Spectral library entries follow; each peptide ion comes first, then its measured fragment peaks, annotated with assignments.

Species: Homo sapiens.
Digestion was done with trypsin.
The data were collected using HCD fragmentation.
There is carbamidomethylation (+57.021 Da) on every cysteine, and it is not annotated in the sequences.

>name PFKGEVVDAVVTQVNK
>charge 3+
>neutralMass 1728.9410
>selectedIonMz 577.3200
(110.072,3)
(120.081,5) imm. F
(129.102,15) y1-H2O
(130.087,3) y1-NH3
(134.994,4)
(136.076,6)
(143.118,5) internal AV-CO
(147.113,6) y1
(153.063,2)
(160.811,2)
(171.113,4) internal AV
(171.149,5) internal VV-CO
(173.129,3) internal VT-CO
(175.119,4)
(187.072,4) internal GE
(197.401,2)
(199.145,4) internal VV
(201.124,12) internal VT
(215.103,4) internal VD
(217.136,2) a2
(221.085,6)
(230.114,4) internal TQ
(235.119,3)
(239.096,6)
(241.119,2)
(261.157,12) y2
(265.998,3)
(272.173,3)
(273.031,5)
(281.051,3)
(284.011,7)
(285.010,5)
(286.141,6) internal GEV
(290.842,3)
(297.028,3)
(299.064,5)
(318.184,3)
(350.982,14)
(355.029,6)
(355.071,100)
(358.332,3)
(360.226,7) y3
(384.108,6)
(442.983,5)
(460.995,4)
(464.968,3)
(478.978,15)
(479.051,3)
(482.967,4)
(488.287,5) y4
(496.999,4)
(570.213,6)
(589.332,50) y5
(658.358,15) b6
(688.401,61) y6
(727.103,3)
(757.433,6) b7
(787.471,22) y7
(844.420,11)
(858.503,5) y8
(943.489,23) b9
(973.541,12) y9
(1042.569,4) b10
(1043.568,4) b10 13C
Match confidence: 99%

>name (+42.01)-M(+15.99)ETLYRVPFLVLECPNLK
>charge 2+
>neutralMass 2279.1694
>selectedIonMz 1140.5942
(120.081,7) imm. F
(129.102,25) y1-H2O
(130.086,16) y1-NH3
(133.043,14) imm. C(cam)
(147.113,23) y1
(167.082,16)
(184.108,12) internal PN-CO
(185.165,6) internal LV-CO
(190.053,18) b1
(212.103,79) internal PN
(213.159,7) internal LV
(217.133,6) internal PF-CO
(242.186,6) y2-H2O
(243.134,8) internal LE
(245.129,8) internal PF
(257.106,8)
(258.090,10) internal CP
(260.197,30) y2
(290.081,8) internal EC
(325.187,34) internal PNL
(338.135,12)
(341.182,6)
(355.107,6)
(356.146,8) b3-CH4SO
(357.213,17) y3-NH3
(372.134,27) internal CPN
(374.240,16) y3
(402.133,14) b3-H2O
(403.169,9)
(420.143,7) b3
(451.219,10)
(454.266,30) y4-NH3
(457.282,10) internal VPFL
(469.230,8) b4-CH4SO
(471.293,100) y4
(485.217,11) internal CPNL
(515.218,10) b4-H2O
(613.311,8)
(614.300,17) y5-NH3
(631.323,34) y5
(760.368,12) y6
(788.393,22) b6-CH4SO
(852.391,11) b6
(859.463,11)
(873.449,16) y7
(887.462,17) b7-CH4SO
(951.459,15) b7
(1065.578,7)
(1108.594,27) precursor-CH4SO++
(1109.095,41) precursor-CH4SO++ 13C
(1131.586,11) precursor-H2O++
(1195.582,13) b9
(1216.674,7)
(1244.670,16) b10-CH4SO
(1308.665,12) b10
(1315.740,12)
(1329.725,9) y11
(1343.739,19) b11-CH4SO
(1407.737,7) b11
(1428.818,9)
(1456.821,8) b12-CH4SO
(1557.871,8)
(1585.864,16) b13-CH4SO
(1718.902,7)
Match confidence: 99%